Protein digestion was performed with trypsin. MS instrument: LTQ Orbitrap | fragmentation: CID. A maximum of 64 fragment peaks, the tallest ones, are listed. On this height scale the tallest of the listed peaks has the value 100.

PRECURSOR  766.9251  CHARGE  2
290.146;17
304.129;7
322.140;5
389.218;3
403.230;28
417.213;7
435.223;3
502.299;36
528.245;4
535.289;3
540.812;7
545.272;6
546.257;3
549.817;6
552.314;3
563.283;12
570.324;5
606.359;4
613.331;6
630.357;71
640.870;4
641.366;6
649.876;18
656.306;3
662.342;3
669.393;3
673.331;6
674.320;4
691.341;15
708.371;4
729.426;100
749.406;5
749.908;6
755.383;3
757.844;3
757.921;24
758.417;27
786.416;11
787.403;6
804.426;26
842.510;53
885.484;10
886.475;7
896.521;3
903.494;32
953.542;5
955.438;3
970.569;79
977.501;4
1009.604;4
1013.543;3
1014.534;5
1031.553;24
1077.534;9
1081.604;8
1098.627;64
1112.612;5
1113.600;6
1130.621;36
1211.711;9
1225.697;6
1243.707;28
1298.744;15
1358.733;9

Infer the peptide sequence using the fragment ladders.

For the precursor at m/z 766.9251 in charge state 2+, the neutral mass is 1531.836 Da.

Beginning at water plus a proton (19.018), read the y ions from the C-terminus:
y2 290.146: +271.128 = a gap consistent with D + R
y3 403.230: +113.084 = L/I
y4 502.299: +99.069 = V
y5 630.357: +128.058 = Q
y6 729.426: +99.069 = V
y7 842.510: +113.084 = L/I
y8 970.569: +128.059 = Q
y9 1098.627: +128.058 = Q
y10 1211.711: +113.084 = L/I
y11 1298.744: +87.033 = S
Gap between the last y ion and the whole peptide (MH+): 234.10 = a gap consistent with A + Y, or F + S, or H + P

The b ions, taken from the N-terminus, build up from a proton (1.007):
b(n) 322.140: +321.133 = unidentified residues
b(n) 435.223: +113.083 = L/I
b(n) 563.283: +128.060 = Q
b(n) 691.341: +128.058 = Q
b(n) 804.426: +113.085 = L/I
b(n) 903.494: +99.068 = V
b(n) 1031.553: +128.059 = Q
b(n) 1130.621: +99.068 = V
b(n) 1243.707: +113.086 = L/I
b(n) 1358.733: +115.026 = D
Remaining mass between the last b ion and MH+ - H2O: 156.10 = R

The steps fix {234.10}SLQQLVQVLDR, where a mass stands for residues that they leave open. L = Leu or Ile.

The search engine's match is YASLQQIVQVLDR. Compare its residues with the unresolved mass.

234.10 Da is YA, whose residues add up to 234.100.
Whole peptide: calculated 1531.836 Da, measured 1531.836.

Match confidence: 99%
Peak assignments:
ion	m/z
y6	729.426
y8	970.569
y5	630.357
y9	1098.627
y7	842.510
y4	502.299
b10	1130.621
b8	903.494
y3	403.230
b11	1243.707
p-NH3(2+)	758.417
b7	804.426
p-H2O(2+)	757.921
b9	1031.553
y11(2+)	649.876
y2	290.146
y11	1298.744
b6	691.341
b5	563.283
b7-H2O	786.416
b8-H2O	885.484
b12	1358.733
y10	1211.711
y9-NH3	1081.604
b8-NH3	886.475
y9-H2O(2+)	540.812
b3-H2O	304.129
b4-H2O	417.213
y5-NH3	613.331
b7-NH3	787.403
b5-H2O	545.272
y11-NH3(2+)	641.366
b6-H2O	673.331
b10-NH3	1113.600
y9(2+)	549.817
b11-H2O	1225.697
b3	322.140
y8-NH3	953.542
b10-H2O	1112.612
b9-NH3	1014.534
y11-H2O(2+)	640.870
y10(2+)	606.359
b6-NH3	674.320
b4	435.223
b9-H2O	1013.543
a5	535.289
b5-NH3	546.257